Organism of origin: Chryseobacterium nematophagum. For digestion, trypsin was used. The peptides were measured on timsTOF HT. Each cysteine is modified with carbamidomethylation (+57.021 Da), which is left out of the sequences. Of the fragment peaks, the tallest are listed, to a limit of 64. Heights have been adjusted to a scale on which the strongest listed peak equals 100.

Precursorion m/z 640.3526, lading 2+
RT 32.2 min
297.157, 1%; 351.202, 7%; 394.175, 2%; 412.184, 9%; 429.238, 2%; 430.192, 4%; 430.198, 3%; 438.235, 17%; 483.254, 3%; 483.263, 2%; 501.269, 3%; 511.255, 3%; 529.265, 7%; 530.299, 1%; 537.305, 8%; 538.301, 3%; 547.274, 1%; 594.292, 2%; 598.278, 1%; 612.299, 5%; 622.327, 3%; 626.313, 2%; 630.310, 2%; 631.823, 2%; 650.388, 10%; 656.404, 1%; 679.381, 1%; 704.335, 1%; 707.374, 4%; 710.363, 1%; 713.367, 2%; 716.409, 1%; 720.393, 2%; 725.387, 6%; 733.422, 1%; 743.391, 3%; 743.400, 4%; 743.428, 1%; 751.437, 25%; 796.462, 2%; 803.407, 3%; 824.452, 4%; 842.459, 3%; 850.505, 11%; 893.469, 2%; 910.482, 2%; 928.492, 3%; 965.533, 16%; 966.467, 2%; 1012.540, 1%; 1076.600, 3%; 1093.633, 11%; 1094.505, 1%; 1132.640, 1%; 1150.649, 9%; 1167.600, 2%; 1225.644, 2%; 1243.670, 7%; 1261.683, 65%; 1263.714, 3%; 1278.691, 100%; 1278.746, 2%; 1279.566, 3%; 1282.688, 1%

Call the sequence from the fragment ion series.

Given a precursor m/z of 640.3526 and a charge of 2+, the neutral mass equals 1278.691 Da.

Series: y; read from: C-terminus; start: water plus a proton (19.018):
y? 351.202: +332.184 = an unassigned stretch
y? 438.235: +87.033 = S
y? 537.305: +99.070 = V
y? 650.388: +113.083 = L/I
y? 751.437: +101.049 = T
y? 850.505: +99.068 = V
y? 965.533: +115.028 = D
y? 1093.633: +128.100 = K
y? 1150.649: +57.016 = G
From the last y ion to the whole peptide (MH+): 129.05 = E

For the b series, read from the N-terminus and start from a proton (1.007):
b? 430.192: +429.185 = an unassigned stretch
b? 529.265: +99.073 = V
b? 630.310: +101.045 = T
b? 743.391: +113.081 = L/I
b? 842.459: +99.068 = V

Reading, N- to C-terminus: EGKDVTLVS[332.184] (unresolved stretches are given as masses). L stands for leucine or isoleucine, which have the same mass.

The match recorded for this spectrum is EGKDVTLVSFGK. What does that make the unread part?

- FGK: calculated 332.185, observed 332.184
The peptide's calculated mass is 1278.682 Da.

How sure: 0.99
What each peak is:
751.44 → y7
438.24 → y4
965.53 → y9
850.51 → y8
1093.63 → y10
650.39 → y6
412.18 → b4-H2O
1150.65 → y11
537.31 → y5
529.27 → b5
351.20 → y3
725.39 → b7-H2O
612.30 → b6-H2O
824.45 → b8-H2O
430.19 → b4
511.26 → b5-H2O
842.46 → b8
743.39 → b7
501.27 → a5
1076.60 → y10-NH3
630.31 → b6
483.26 → y9^2+
429.24 → int(DVTL)
733.42 → y7-H2O
297.16 → b3-H2O
1132.64 → y11-H2O